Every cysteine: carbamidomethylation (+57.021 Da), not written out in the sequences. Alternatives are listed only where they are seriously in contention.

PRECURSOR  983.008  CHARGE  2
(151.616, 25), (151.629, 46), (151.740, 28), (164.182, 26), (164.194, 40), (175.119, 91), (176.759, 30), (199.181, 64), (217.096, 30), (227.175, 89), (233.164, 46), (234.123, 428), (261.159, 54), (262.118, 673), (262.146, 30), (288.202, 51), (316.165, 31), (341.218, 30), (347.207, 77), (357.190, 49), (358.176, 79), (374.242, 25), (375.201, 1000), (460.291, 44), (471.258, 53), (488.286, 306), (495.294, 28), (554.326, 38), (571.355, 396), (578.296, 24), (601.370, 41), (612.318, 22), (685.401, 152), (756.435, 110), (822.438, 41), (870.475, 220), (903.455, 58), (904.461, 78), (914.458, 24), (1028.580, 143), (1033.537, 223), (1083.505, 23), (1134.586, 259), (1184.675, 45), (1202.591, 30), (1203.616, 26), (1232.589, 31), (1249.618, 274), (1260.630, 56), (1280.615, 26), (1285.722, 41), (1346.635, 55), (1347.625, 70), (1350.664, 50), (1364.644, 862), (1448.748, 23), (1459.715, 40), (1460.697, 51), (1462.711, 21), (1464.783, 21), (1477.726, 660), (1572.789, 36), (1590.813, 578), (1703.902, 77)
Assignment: NFILIDDTYNANPVSLR
Confidence: 0.99
Mods: none
Calculated monoisotopic mass: 1964.0003 Da
Intensity explained: 87%
Cleavages seen: 13 of 16
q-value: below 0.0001
Organism: Aquifex aeolicus
Measured neutral mass: 1964.001 Da
Order not fixed by the main ion series: N1-F2, P13-S15
Peak assignments:
175.119 → y1
199.181 → int(IL-CO)
227.175 → int(IL)
233.164 → int(FI-CO)
234.123 → a2
261.159 → int(FI)
262.118 → b2
288.202 → y2
347.207 → a3
357.190 → b3-H2O
358.176 → b3-NH3
374.242 → int(FIL)
375.201 → b3
460.291 → a4
471.258 → b4-NH3
488.286 → b4
554.326 → y5-NH3
571.355 → y5
601.370 → b5
685.401 → y6
756.435 → y7
870.475 → y8
914.458 → b8-H2O
1033.537 → y9
1134.586 → y10
1232.589 → y11-NH3
1249.618 → y11
1280.615 → b11
1346.635 → y12-H2O
1347.625 → y12-NH3
1364.644 → y12
1459.715 → y13-H2O
1460.697 → y13-NH3
1477.726 → y13
1590.813 → y14
1703.902 → y15

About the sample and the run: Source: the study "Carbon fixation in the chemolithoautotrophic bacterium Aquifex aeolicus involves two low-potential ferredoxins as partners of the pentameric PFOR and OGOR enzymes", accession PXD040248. This one is from Aquifex aeolicus. Sample conditions: strain: VF5; material: cells; medium: SME mineral medium with H2/CO2 and thiosulfate; time: late exponential phase; extract: soluble fraction. Protein cleavage by trypsin. Data were collected with HCD fragmentation on Q Exactive.